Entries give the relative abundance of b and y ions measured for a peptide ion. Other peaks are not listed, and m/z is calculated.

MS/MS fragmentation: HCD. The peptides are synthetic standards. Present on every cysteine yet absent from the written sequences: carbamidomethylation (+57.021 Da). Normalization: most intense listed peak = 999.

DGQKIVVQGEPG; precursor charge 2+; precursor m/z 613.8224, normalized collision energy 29
173.092 (999) [y(2)]
301.114 (20) [b(3)]
429.209 (20) [b(4)]
434.748 (10) [b(8)²⁺]
463.259 (20) [b(9)²⁺]
487.215 (20) [y(5)]
542.293 (50) [b(5)]
641.362 (90) [b(6)]
740.430 (90) [b(7)]
868.489 (30) [b(8)]
925.510 (30) [b(9)]
1054.553 (210) [b(10)]

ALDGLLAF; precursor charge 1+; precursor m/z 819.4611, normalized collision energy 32
166.086 (40) [y(1)]
185.128 (280) [b(2)]
237.123 (60) [y(2)]
300.155 (140) [b(3)]
350.207 (40) [y(3)]
357.177 (999) [b(4)]
470.261 (729) [b(5)]
583.345 (100) [b(6)]
654.382 (40) [b(7)]

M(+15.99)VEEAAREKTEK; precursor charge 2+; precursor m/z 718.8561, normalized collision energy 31
147.113 (529) [y(1)]
247.111 (799) [b(2)]
276.155 (539) [y(2)]
376.154 (500) [b(3)]
377.203 (999) [y(3)]
505.196 (140) [b(4)]
505.298 (190) [y(4)]
531.283 (410) [y(9)²⁺]
581.282 (300) [b(10)²⁺]
595.804 (529) [y(10)²⁺]
645.803 (689) [b(11)²⁺]
790.442 (170) [y(6)]
861.479 (320) [y(7)]
932.516 (539) [y(8)]
1060.509 (649) [b(9)]
1061.559 (619) [y(9)]
1161.557 (320) [b(10)]
1190.601 (949) [y(10)]
1290.599 (320) [b(11)]

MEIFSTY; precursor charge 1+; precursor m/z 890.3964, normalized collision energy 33
182.081 (50) [y(1)]
261.090 (999) [b(2)]
283.129 (130) [y(2)]
370.161 (20) [y(3)]
374.174 (380) [b(3)]
517.229 (10) [y(4)]
521.243 (30) [b(4)]

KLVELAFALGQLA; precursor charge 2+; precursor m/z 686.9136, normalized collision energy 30
203.139 (609) [y(2)]
242.186 (30) [b(2)]
331.198 (60) [y(3)]
341.255 (80) [b(3)]
388.219 (50) [y(4)]
401.247 (80) [b(7)²⁺]
436.766 (290) [b(8)²⁺]
470.297 (70) [b(4)]
493.308 (170) [b(9)²⁺]
501.303 (50) [y(5)]
521.818 (90) [b(10)²⁺]
572.340 (50) [y(6)]
583.381 (200) [b(5)]
585.848 (40) [b(11)²⁺]
642.390 (120) [b(12)²⁺]
654.419 (280) [b(6)]
719.409 (30) [y(7)]
801.487 (360) [b(7)]
872.524 (999) [b(8)]
985.608 (490) [b(9)]
1042.630 (210) [b(10)]
1170.688 (749) [b(11)]

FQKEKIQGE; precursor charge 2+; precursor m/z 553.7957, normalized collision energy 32
148.060 (100) [y(1)]
205.082 (160) [y(2)]
276.134 (440) [b(2)]
333.140 (80) [y(3)]
416.232 (80) [y(7)²⁺]
451.758 (70) [b(7)²⁺]
480.269 (90) [b(8)²⁺]
533.272 (90) [b(4)]
574.320 (150) [y(5)]
703.362 (240) [y(6)]
774.451 (80) [b(6)]
831.457 (999) [y(7)]

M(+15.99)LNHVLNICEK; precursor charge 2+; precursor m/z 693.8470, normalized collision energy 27
147.113 (390) [y(1)]
261.127 (390) [b(2)]
276.155 (340) [y(2)]
375.170 (250) [b(3)]
419.716 (110) [b(7)²⁺]
436.186 (779) [y(3)]
476.258 (70) [b(8)²⁺]
506.766 (300) [y(8)²⁺]
512.229 (400) [b(4)]
549.270 (220) [y(4)]
556.273 (30) [b(9)²⁺]
563.787 (639) [y(9)²⁺]
611.297 (519) [b(5)]
620.329 (100) [y(10)²⁺]
663.313 (480) [y(5)]
724.381 (320) [b(6)]
776.397 (999) [y(6)]
838.424 (390) [b(7)]
875.466 (629) [y(7)]
951.508 (539) [b(8)]
1012.524 (539) [y(8)]
1111.539 (220) [b(9)]
1126.567 (380) [y(9)]
1239.651 (30) [y(10)]
1240.581 (210) [b(10)]

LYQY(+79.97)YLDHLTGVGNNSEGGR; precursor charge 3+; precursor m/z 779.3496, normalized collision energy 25
175.119 (30) [y(1)]
277.155 (260) [b(2)]
289.162 (60) [y(3)]
405.213 (60) [b(3)]
418.204 (60) [y(4)]
505.237 (140) [y(5)]
588.742 (380) [b(8)²⁺]
619.279 (60) [y(6)]
645.284 (160) [b(9)²⁺]
648.243 (50) [b(4)]
649.316 (60) [y(13)²⁺]
695.808 (290) [b(10)²⁺]
706.829 (130) [y(14)²⁺]
724.318 (260) [b(11)²⁺]
733.322 (190) [y(7)]
763.371 (110) [y(15)²⁺]
773.853 (120) [b(12)²⁺]
790.344 (909) [y(8)]
844.903 (230) [y(16)²⁺]
889.412 (60) [y(9)]
946.434 (589) [y(10)]
966.418 (649) [y(17)²⁺]
1030.447 (999) [y(18)²⁺]
1047.481 (270) [y(11)]
1111.979 (220) [y(19)²⁺]
1289.560 (50) [b(9)]
1447.629 (140) [b(11)]

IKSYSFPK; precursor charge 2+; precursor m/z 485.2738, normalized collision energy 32
147.113 (50) [y(1)]
242.186 (90) [b(2)]
244.166 (519) [y(2)]
329.218 (20) [b(3)]
391.234 (70) [y(3)]
428.732 (270) [y(7)²⁺]
478.266 (90) [y(4)]
641.329 (110) [y(5)]
726.382 (20) [b(6)]
728.361 (999) [y(6)]
856.456 (240) [y(7)]

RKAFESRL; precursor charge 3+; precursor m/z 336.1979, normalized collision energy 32
132.102 (30) [y(1)]
143.105 (30) [b(2)²⁺]
178.624 (150) [b(3)²⁺]
252.158 (30) [b(4)²⁺]
285.203 (360) [b(2)]
288.203 (70) [y(2)]
316.679 (20) [b(5)²⁺]
356.240 (300) [b(3)]
360.195 (20) [b(6)²⁺]
375.235 (999) [y(3)]
438.246 (10) [b(7)²⁺]
503.309 (60) [b(4)]
504.278 (949) [y(4)]
632.352 (20) [b(5)]
651.346 (200) [y(5)]
722.383 (70) [y(6)]

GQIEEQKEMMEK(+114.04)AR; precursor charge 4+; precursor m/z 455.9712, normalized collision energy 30
175.119 (250) [y(1)]
186.087 (999) [b(2)]
244.651 (40) [y(3)²⁺]
246.156 (619) [y(2)]
299.171 (70) [b(3)]
374.692 (60) [y(5)²⁺]
440.212 (80) [y(6)²⁺]
471.730 (30) [b(8)²⁺]
488.294 (659) [y(3)]
508.238 (50) [y(11)³⁺]
545.932 (50) [y(12)³⁺]
568.781 (290) [y(8)²⁺]
617.337 (849) [y(4)]
632.810 (130) [y(9)²⁺]
685.315 (30) [b(6)]
697.332 (320) [y(10)²⁺]
748.377 (470) [y(5)]
761.853 (689) [y(11)²⁺]
879.418 (290) [y(6)]
942.453 (80) [b(8)]
1008.460 (280) [y(7)]
1136.555 (80) [y(8)]

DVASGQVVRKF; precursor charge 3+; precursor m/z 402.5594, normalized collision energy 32
166.086 (220) [y(1)]
215.103 (320) [b(2)]
286.140 (20) [b(3)]
294.181 (130) [y(2)]
324.713 (30) [y(5)²⁺]
388.742 (60) [y(6)²⁺]
417.253 (280) [y(7)²⁺]
450.282 (330) [y(3)]
456.749 (20) [b(9)²⁺]
460.769 (400) [y(8)²⁺]
496.288 (280) [y(9)²⁺]
549.351 (829) [y(4)]
648.419 (999) [y(5)]
776.478 (190) [y(6)]
833.499 (509) [y(7)]
920.531 (160) [y(8)]

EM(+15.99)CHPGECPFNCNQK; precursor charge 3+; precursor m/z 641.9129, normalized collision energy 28
147.113 (70) [y(1)]
275.126 (10) [y(4)²⁺]
275.171 (20) [y(2)]
277.085 (10) [b(2)]
332.148 (20) [y(5)²⁺]
389.214 (70) [y(3)]
429.149 (50) [b(7)²⁺]
454.208 (839) [y(7)²⁺]
509.165 (100) [b(8)²⁺]
534.224 (210) [y(8)²⁺]
549.245 (210) [y(4)]
557.691 (20) [b(9)²⁺]
574.175 (110) [b(4)]
663.288 (719) [y(5)]
675.782 (230) [y(11)²⁺]
810.356 (290) [y(6)]
824.327 (150) [y(13)²⁺]
857.292 (110) [b(7)]
897.844 (20) [y(14)²⁺]
907.409 (999) [y(7)]
1017.322 (160) [b(8)]
1067.440 (60) [y(8)]
1350.557 (20) [y(11)]